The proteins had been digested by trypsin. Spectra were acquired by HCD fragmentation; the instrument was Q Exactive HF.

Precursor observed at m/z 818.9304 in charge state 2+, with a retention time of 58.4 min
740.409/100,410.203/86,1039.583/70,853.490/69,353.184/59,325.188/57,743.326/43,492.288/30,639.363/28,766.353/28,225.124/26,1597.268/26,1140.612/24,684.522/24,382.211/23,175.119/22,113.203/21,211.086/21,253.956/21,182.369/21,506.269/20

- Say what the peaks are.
  175.119 (y1); 492.288 (y4); 639.363 (y5); 740.409 (y6); 853.490 (y7); 1039.583 (y8); 1140.612 (y9); 225.124 (b2); 353.184 (b4); 410.203 (b5); 766.353 (b8-H2O); 325.188 (a4); 382.211 (a5)

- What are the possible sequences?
  [Gln->pyro-Glu]-QLGAGSTWITFFVAR
Chance of being right: 99%